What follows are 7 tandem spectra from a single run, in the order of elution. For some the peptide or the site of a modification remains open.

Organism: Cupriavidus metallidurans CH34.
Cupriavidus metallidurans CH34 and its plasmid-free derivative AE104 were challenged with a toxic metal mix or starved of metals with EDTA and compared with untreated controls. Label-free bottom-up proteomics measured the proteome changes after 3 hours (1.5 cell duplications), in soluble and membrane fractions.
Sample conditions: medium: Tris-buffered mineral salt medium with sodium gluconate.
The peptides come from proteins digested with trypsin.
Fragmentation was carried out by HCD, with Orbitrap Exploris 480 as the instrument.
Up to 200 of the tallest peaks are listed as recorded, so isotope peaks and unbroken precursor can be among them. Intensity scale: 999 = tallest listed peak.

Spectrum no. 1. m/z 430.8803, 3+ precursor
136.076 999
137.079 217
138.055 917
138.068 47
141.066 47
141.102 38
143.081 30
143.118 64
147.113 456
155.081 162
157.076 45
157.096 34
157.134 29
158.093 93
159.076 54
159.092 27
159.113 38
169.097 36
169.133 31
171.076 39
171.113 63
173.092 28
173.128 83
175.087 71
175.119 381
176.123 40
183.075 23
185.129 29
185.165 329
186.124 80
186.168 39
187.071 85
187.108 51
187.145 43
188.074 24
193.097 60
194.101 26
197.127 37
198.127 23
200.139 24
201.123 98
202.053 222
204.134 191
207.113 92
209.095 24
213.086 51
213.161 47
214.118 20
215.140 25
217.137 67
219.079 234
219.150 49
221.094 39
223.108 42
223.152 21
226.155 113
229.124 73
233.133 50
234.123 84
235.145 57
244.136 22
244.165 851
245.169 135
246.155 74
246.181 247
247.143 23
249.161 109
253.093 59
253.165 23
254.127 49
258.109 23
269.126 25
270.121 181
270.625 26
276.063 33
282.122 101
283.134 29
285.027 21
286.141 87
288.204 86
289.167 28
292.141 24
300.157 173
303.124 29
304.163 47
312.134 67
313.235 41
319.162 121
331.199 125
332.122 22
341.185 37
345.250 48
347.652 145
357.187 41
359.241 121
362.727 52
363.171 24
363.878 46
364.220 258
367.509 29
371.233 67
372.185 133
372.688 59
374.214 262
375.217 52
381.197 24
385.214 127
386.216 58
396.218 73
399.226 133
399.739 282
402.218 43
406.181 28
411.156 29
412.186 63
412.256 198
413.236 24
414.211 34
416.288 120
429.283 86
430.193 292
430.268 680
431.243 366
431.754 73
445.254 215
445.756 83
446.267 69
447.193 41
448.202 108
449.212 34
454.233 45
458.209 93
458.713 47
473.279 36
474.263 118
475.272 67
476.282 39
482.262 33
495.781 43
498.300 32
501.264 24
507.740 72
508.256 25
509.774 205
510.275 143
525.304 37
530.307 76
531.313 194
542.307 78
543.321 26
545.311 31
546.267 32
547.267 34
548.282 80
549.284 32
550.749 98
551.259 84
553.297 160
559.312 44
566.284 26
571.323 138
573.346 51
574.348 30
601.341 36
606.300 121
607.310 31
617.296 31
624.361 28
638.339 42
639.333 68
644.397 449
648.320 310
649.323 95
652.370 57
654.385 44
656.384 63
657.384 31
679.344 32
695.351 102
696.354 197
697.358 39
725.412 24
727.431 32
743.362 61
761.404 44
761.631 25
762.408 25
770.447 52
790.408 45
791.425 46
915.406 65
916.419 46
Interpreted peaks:
136.076 → immonium Y
137.079 → immonium Y isotope
158.093 → y1-NH3
175.119 → y1
176.123 → y1 isotope
249.161 → a2
288.204 → y2
359.241 → y3
372.185 → y6^2
372.688 → y6^2 isotope
446.267 → y4
458.209 → y8^2
458.713 → y8^2 isotope
507.740 → y9^2
606.300 → y5
743.362 → y6
915.406 → y8
Leading candidate: LYVGDHC[Carbamidomethyl]SAIR
Probability: 0.98
Elemental formula: C55H87N17O17S
Share of listed intensity explained: 15%
Bonds covered: 8 of 10
Protein's organism: Cupriavidus metallidurans

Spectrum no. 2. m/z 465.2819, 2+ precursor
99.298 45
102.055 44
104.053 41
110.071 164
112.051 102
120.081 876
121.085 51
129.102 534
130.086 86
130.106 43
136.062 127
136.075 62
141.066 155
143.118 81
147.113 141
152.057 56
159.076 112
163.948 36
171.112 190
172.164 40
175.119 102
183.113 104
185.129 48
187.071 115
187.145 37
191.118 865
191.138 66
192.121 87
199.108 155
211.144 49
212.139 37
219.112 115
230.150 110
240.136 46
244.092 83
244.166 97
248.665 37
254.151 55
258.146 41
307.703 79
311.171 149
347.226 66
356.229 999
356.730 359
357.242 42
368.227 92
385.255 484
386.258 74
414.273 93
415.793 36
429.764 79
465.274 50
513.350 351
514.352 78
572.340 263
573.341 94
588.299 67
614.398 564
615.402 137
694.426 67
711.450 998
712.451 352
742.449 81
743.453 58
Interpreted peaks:
120.081 → immonium F
121.085 → immonium F isotope
171.112 → PT-CO internal
175.119 → y1
191.118 → a2
192.121 → a2 isotope
199.108 → PT internal
211.144 → PI internal
212.139 → TK-H2O internal
219.112 → b2
230.150 → TK internal
248.665 → y4-NH3^2
307.703 → y5^2
347.226 → y6-H2O^2
356.229 → y6^2
356.730 → y6^2 isotope
368.227 → y3-NH3
385.255 → y3
386.258 → y3 isotope
429.764 → y7^2
513.350 → y4
514.352 → y4 isotope
614.398 → y5
615.402 → y5 isotope
694.426 → y6-NH3
711.450 → y6
712.451 → y6 isotope
Leading candidate: AFPTKPIR
Probability: 0.99
Elemental formula: C44H72N12O10
Share of listed intensity explained: 68%
Bonds covered: 6 of 7
Protein's organism: Cupriavidus metallidurans

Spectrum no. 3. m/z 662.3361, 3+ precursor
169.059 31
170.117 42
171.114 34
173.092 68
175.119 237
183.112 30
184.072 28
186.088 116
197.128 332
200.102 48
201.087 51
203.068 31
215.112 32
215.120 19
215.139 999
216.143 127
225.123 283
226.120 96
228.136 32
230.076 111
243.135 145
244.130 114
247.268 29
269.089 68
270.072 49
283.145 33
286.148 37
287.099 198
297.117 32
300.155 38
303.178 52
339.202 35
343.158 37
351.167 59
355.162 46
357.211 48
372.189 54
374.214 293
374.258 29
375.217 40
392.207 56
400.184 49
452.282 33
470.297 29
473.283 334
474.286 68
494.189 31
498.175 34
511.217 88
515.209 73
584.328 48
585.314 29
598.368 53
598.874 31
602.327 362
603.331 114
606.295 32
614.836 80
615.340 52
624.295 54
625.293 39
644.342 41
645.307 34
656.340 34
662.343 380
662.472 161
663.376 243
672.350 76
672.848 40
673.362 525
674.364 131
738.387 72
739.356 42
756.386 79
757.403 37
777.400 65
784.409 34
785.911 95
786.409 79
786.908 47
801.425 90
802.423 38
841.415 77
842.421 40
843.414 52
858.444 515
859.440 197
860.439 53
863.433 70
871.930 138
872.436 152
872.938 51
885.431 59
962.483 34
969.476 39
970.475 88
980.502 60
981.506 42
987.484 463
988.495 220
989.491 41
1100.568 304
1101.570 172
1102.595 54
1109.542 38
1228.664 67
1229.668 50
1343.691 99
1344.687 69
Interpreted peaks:
171.114 → LG internal
173.092 → AE-CO internal
175.119 → y1
186.088 → GQ internal
200.102 → QA internal
201.087 → AE internal
215.139 → a2
216.143 → a2 isotope
225.123 → b2-H2O
228.136 → NL internal
230.076 → N[Deamidated]N internal
243.135 → b2
244.130 → DK internal
286.148 → y2-NH3
287.099 → GN[Deamidated]N internal
300.155 → b3
303.178 → y2
343.158 → N[Deamidated]NL internal
357.211 → LDK internal
374.214 → y3
375.217 → y3 isotope
392.207 → y7-H2O^2
400.184 → LGN[Deamidated]N internal
470.297 → LDKL internal
473.283 → y4
474.286 → y4 isotope
511.217 → b5-H2O
602.327 → y5
603.331 → y5 isotope
614.836 → y11^2
615.340 → y11^2 isotope
624.295 → b6-H2O
625.293 → b6-H2O isotope
672.350 → y12^2
672.848 → y12^2 isotope
673.362 → y6
674.364 → y6 isotope
777.400 → y14-NH3^2
785.911 → y14^2
786.409 → y14^2 isotope
786.908 → y14^2 2nd isotope
801.425 → y7
802.423 → y7 isotope
841.415 → y8-NH3
842.421 → y8-NH3 isotope
858.444 → y8
859.440 → y8 isotope
860.439 → y8 2nd isotope
871.930 → y16^2
872.436 → y16^2 isotope
872.938 → y16^2 2nd isotope
885.431 → b8
969.476 → y9-H2O
980.502 → b9-H2O
981.506 → b9-H2O isotope
987.484 → y9
988.495 → y9 isotope
989.491 → y9 2nd isotope
1100.568 → y10
1101.570 → y10 isotope
1109.542 → b10-H2O
1228.664 → y11
1229.668 → y11 isotope
1343.691 → y12
1344.687 → y12 isotope
Leading candidate: ELGN[Deamidated]NLDKLEGQAEVAQR
Probability: 0.95
Elemental formula: C82H137N25O32
Share of listed intensity explained: 75%
Bonds covered: 15 of 17
Protein's organism: Cupriavidus metallidurans

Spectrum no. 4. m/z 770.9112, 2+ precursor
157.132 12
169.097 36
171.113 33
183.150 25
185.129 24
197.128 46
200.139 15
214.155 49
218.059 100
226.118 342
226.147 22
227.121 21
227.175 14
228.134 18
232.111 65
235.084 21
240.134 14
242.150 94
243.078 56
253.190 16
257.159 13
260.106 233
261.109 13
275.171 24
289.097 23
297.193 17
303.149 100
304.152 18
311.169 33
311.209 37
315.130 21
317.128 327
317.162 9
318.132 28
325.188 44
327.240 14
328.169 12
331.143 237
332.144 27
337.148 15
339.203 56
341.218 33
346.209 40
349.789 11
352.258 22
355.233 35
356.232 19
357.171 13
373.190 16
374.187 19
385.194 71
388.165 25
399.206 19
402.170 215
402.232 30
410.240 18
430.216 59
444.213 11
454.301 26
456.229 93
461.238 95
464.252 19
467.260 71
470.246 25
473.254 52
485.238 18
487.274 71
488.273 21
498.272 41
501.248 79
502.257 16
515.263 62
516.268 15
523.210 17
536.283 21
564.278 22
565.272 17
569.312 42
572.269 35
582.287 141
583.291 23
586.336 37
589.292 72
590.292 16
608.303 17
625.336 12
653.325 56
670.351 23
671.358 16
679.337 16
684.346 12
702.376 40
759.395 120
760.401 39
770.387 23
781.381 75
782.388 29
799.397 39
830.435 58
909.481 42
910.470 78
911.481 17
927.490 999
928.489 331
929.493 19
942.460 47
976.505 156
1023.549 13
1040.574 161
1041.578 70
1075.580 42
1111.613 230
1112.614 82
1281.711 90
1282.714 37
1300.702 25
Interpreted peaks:
157.132 → IA-CO internal
169.097 → PA internal
171.113 → GI internal
185.129 → IA internal
214.155 → LQ-CO internal
218.059 → C[Carbamidomethyl]G internal
226.118 → PAG internal
227.121 → PAG internal isotope
232.111 → a2
242.150 → LQ internal
257.159 → y2-H2O
260.106 → b2
261.109 → b2 isotope
275.171 → y2
315.130 → QN[Deamidated]A internal
317.128 → b3
318.132 → b3 isotope
331.143 → C[Carbamidomethyl]GI internal
332.144 → C[Carbamidomethyl]GI internal isotope
339.203 → LPAG internal
346.209 → y3
355.233 → GIAL internal
430.216 → b4
444.213 → y4-NH3
461.238 → y4
464.252 → y9^2
467.260 → PAGLQ internal
473.254 → a5
501.248 → b5
572.269 → y5-NH3
582.287 → PAGLQN[Deamidated] internal
583.291 → PAGLQN[Deamidated] internal isotope
589.292 → y5
590.292 → y5 isotope
702.376 → y6
759.395 → y7
760.401 → y7 isotope
830.435 → y8
910.470 → y9-NH3
927.490 → y9
928.489 → y9 isotope
929.493 → y9 2nd isotope
1023.549 → y10-NH3
1040.574 → y10
1041.578 → y10 isotope
1111.613 → y11
1112.614 → y11 isotope
1281.711 → y13
1282.714 → y13 isotope
Leading candidate: VC[Carbamidomethyl]GIALPAGLQN[Deamidated]AQK
Probability: 0.98
Elemental formula: C66H113N19O21S
Share of listed intensity explained: 68%
Bonds covered: 12 of 14
Protein's organism: Cupriavidus metallidurans

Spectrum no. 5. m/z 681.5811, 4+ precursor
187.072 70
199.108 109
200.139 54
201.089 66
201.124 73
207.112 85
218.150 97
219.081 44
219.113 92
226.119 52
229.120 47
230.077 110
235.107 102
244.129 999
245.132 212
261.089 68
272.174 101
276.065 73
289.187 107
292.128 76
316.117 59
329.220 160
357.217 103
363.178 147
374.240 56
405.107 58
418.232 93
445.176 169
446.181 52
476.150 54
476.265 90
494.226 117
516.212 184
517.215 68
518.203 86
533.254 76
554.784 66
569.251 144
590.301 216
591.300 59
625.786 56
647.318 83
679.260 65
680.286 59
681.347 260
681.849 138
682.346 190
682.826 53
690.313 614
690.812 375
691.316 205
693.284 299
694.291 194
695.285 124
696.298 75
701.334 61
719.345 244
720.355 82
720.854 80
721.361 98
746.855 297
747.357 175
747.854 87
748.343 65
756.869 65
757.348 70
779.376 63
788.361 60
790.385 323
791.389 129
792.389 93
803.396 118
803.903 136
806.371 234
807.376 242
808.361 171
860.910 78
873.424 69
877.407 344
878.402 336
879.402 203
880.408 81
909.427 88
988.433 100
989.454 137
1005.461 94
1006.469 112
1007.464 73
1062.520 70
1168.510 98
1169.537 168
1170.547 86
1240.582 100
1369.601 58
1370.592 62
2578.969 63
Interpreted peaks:
219.113 → b4^2
363.178 → y3
476.265 → y4
590.301 → y5
591.300 → y5 isotope
690.313 → b12^2
690.812 → b12^2 isotope
691.316 → b12^2 2nd isotope
701.334 → y6-H2O
719.345 → y6
721.361 → y13-H2O^2
746.855 → b13^2
747.357 → b13^2 isotope
747.854 → b13^2 2nd isotope
779.376 → b7
790.385 → y7
791.389 → y7 isotope
792.389 → y7 2nd isotope
803.396 → b14^2
803.903 → b14^2 isotope
860.910 → b15^2
909.427 → b16-NH3^2
Leading candidate: IEHGEGRQEDLDLLN[Deamidated]NVAENIMGR
Probability: 0.85
Competing matches: IEHGEGRQEDLDLLNN[Deamidated]VAENIMGR 0.05
Elemental formula: C112H183N35O42S
Share of listed intensity explained: 30%
Bonds covered: 11 of 23
Protein's organism: Cupriavidus metallidurans

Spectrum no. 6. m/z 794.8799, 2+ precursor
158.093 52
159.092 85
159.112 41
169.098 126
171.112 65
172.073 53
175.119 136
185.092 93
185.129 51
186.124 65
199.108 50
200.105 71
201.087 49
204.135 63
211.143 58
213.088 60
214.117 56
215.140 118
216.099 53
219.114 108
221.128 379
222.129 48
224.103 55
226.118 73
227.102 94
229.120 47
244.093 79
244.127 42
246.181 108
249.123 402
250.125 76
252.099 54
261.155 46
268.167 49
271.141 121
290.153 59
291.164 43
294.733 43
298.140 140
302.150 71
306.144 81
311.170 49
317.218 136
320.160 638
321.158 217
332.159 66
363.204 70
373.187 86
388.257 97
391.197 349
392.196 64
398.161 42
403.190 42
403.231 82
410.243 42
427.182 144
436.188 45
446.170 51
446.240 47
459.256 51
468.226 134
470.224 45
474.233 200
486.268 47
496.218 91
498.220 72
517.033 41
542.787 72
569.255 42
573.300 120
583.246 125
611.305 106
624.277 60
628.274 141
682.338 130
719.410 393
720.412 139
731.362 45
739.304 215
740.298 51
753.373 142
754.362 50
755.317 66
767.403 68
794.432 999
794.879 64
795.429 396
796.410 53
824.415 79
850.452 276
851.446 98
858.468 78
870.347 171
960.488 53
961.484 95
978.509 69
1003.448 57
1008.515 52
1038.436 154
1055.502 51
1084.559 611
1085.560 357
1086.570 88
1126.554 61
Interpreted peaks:
185.092 → a2
213.088 → b2
246.181 → y2
317.218 → y3
388.257 → y4
446.170 → b5-H2O
719.410 → y7
720.412 → y7 isotope
739.304 → b7
794.879 → precursor^2
850.452 → y8
870.347 → b8
961.484 → y9-NH3
978.509 → y9
1038.436 → b10
Leading candidate: DPN[Ammonia-loss]GPFQMPAYAAVK
Probability: 0.70

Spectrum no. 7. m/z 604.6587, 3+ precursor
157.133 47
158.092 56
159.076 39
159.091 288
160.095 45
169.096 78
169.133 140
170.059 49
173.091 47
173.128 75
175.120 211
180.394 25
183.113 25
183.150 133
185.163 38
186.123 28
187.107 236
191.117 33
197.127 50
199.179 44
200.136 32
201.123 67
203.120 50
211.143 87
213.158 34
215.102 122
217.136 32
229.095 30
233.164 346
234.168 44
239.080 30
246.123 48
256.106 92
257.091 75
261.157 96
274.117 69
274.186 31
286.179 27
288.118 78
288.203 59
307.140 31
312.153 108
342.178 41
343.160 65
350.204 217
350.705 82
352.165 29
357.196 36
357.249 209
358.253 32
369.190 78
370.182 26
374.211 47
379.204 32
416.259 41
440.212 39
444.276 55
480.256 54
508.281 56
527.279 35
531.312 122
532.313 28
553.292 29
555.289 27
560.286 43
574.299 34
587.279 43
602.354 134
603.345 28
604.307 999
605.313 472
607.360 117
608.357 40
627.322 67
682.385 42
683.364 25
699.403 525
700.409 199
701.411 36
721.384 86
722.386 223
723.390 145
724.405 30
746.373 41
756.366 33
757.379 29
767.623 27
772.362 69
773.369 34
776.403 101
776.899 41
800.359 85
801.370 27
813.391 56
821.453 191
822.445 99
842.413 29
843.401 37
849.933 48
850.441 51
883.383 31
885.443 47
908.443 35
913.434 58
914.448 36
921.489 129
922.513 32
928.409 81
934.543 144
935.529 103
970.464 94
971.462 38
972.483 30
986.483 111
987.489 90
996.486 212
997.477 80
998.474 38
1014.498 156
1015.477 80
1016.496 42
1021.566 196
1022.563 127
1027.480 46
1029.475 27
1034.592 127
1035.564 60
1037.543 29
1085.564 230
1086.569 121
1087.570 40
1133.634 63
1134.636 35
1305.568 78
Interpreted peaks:
233.164 → a2
234.168 → a2 isotope
261.157 → b2
343.160 → PASS internal
350.204 → y7^2
350.705 → y7^2 isotope
357.249 → y3
358.253 → y3 isotope
440.212 → PASSP internal
444.276 → y4
531.312 → y5
532.313 → y5 isotope
553.292 → PASSPI internal
602.354 → y6
682.385 → y7-NH3
699.403 → y7
700.409 → y7 isotope
701.411 → y7 2nd isotope
772.362 → a7
773.369 → a7 isotope
776.403 → y15^2
776.899 → y15^2 isotope
800.359 → b7
801.370 → b7 isotope
849.933 → y16^2
850.441 → y16^2 isotope
885.443 → a8
913.434 → b8
996.486 → b9-H2O
1014.498 → b9
Leading candidate: LFADTMVLTVPASSPIK, carrying a sodium ion in place of a proton (+21.982 Da) at an undetermined site
Probability: 0.90
Protein's organism: Cupriavidus metallidurans